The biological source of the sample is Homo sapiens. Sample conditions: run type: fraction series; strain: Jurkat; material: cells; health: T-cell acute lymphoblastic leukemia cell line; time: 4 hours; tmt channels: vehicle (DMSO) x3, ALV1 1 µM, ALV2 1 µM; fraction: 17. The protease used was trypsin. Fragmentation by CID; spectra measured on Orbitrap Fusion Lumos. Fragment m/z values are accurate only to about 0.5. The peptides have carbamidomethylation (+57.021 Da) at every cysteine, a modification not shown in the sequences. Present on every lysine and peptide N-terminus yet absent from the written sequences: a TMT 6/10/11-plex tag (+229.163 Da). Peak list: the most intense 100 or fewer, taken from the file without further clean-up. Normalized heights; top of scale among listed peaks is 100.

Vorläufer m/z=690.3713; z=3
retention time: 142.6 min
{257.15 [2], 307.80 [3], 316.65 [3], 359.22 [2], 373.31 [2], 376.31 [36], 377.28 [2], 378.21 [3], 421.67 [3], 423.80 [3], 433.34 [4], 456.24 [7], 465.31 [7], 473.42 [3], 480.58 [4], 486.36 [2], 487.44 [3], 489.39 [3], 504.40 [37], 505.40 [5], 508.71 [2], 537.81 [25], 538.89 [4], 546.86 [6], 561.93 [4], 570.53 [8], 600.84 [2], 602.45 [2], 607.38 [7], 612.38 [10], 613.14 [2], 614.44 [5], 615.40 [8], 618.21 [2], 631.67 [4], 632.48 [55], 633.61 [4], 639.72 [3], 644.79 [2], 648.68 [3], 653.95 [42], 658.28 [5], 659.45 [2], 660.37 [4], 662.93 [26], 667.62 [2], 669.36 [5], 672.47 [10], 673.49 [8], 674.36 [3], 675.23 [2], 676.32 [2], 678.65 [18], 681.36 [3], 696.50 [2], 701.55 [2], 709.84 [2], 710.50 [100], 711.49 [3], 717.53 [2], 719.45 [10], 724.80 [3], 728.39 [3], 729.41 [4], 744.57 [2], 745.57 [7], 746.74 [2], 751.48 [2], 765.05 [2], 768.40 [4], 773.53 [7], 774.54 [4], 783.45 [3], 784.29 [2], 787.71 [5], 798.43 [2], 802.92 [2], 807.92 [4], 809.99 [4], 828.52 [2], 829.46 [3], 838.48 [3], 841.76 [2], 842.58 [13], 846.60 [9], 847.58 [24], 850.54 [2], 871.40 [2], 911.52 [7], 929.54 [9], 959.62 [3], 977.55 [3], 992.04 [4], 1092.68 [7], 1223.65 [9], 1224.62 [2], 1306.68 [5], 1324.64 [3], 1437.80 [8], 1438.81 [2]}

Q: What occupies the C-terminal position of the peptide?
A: K (lysine).

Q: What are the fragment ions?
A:
- 376.31: y1 +K
- 504.40: y2 +Q
- 632.48: y3 +Q
- 745.57: y4 +I
- 846.60: y5 +T
- 977.55: y6 +M
- 729.41: b5
- 842.58: b6 +L
- 929.54: b7 +S
- 465.31: b7(2+)
- 1092.68: b8 +Y
- 546.86: b8(2+)
- 1223.65: b9 +M
- 612.38: b9(2+)
- 1324.64: b10 +T
- 662.93: b10(2+)
- 1437.80: b11 +I
- 719.45: b11(2+)
- 783.45: b12(2+) +Q
- 847.58: b13(2+) +Q
- 486.36: y2-H2O
- 615.40: y3-NH3
- 959.62: y6-H2O
- 911.52: b7-H2O
- 537.81: b8-H2O(2+)
- 1306.68: b10-H2O
- 653.95: b10-H2O(2+)
- 710.50: b11-H2O(2+)
- 377.28: y1 13C
- 505.40: y2 13C
- 633.61: y3 13C
- 746.74: y4 13C
- 1224.62: b9 13C
- 1438.81: b11 13C

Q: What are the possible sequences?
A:
* DPTDALSYMTIQQK - confident, 99%

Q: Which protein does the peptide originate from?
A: Spermatid perinuclear RNA-binding protein (STRBP, Q96SI9), residues 290 to 303.